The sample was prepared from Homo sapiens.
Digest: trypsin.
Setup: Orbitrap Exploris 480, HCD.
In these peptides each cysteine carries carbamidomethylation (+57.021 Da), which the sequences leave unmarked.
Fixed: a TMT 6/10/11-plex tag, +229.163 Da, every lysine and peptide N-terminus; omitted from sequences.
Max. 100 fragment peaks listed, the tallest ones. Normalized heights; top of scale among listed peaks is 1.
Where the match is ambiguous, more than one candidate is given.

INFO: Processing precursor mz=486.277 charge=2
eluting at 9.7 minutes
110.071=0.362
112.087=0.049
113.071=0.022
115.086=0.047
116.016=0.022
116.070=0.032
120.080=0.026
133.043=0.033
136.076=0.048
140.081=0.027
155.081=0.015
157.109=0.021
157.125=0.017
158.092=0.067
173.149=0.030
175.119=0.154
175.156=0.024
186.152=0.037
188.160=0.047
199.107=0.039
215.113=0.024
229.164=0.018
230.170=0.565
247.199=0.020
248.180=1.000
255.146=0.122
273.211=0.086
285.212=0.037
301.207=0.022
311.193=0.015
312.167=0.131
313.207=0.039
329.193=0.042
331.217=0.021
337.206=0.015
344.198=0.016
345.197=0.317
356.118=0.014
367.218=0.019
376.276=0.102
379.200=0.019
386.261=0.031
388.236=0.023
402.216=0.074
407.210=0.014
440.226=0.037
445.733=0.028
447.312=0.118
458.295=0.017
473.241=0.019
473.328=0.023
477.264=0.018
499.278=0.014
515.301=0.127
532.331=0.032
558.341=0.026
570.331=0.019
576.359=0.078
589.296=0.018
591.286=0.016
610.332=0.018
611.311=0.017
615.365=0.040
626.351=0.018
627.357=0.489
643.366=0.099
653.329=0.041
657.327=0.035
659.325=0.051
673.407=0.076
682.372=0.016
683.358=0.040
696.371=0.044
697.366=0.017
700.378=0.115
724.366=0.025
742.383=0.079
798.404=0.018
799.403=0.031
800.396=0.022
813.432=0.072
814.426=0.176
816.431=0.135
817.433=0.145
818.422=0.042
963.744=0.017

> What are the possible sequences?
DGLQGPR, confident, 99%

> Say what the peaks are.
112.087: imm. R-NH3
157.109: y1-H2O
158.092: y1-NH3
175.119: y1
230.170: cleaved tag
255.146: y2-NH3
312.167: y3-NH3
329.193: y3
345.197: b1
402.216: b2
440.226: y4-NH3
477.264: p-H2O++
515.301: b3
570.331: y5
610.332: y6-NH3
615.365: a4
627.357: y6
643.366: b4
682.372: b5-H2O
683.358: b5-NH3
700.378: b5